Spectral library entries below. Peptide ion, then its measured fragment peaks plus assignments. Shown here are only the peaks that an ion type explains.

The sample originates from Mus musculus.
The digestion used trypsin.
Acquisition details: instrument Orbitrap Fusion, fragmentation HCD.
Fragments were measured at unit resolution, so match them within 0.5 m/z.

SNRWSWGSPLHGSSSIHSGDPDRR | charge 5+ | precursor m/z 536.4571
[159.10, 0.191] [W immonium],
[166.13, 0.316] [y2²⁺],
[175.18, 0.116] [y1],
[272.21, 1.000] [y4²⁺],
[470.34, 0.126] [y8²⁺],
[503.18, 0.409] [y14³⁺],
[529.89, 0.128] [b9²⁺],
[631.29, 0.172] [b5],
[685.81, 0.197] [y13²⁺],
[712.70, 0.137] [y20³⁺ or b20³⁺],
[961.50, 0.098] [b8],
[1171.54, 0.090] [b10]
Probability: 99%

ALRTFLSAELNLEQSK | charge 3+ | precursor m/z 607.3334
[129.08, 0.414] [y1-H2O],
[147.05, 0.260] [y1],
[185.11, 0.731] [b2],
[217.12, 0.224] [y2-NH3],
[234.14, 0.243] [y2],
[491.22, 0.446] [y4],
[589.31, 0.353] [b5],
[604.26, 0.423] [y5],
[702.36, 0.538] [b6],
[718.31, 0.930] [y6],
[789.33, 0.484] [b7],
[831.50, 0.549] [y7],
[860.43, 0.496] [b8],
[861.45, 0.220] [b8 iso1],
[960.39, 0.277] [y8],
[989.46, 1.000] [b9],
[990.42, 0.443] [b9 iso1]
Probability: 99%